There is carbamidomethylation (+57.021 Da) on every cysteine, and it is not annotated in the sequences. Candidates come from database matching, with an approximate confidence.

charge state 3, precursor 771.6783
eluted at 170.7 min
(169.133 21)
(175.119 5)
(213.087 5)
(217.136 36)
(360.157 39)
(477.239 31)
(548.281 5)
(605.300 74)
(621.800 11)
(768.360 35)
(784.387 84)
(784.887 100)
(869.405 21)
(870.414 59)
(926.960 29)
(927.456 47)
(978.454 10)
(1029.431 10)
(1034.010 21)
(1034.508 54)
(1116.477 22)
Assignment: QLATYNPDFFSCTYGAGGSTR
How sure: high, 90%
Mass error: -1.6 ppm | Matched intensity: 34% | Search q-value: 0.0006 | Protein's organism: Pseudomonas putida | Measured neutral mass: 2312.013 Da
Ion assignments: y1 (175.119), int PDF (360.157), y5 (477.239), y6 (548.281), y7 (605.300), y8 (768.360), y9 (869.405), y10 (1029.431), y11 (1116.477)

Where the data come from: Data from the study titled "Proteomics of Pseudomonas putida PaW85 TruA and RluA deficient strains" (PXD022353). Origin (species): Pseudomonas putida KT2440. Experimental condition: strain: PaW85 (KT2440 isogenic); material: whole cells; genotype: rluA deletion; medium: M9 glucose + casamino acids; time: mid-log phase. The digestion used trypsin. MS/MS acquired on LTQ Orbitrap XL.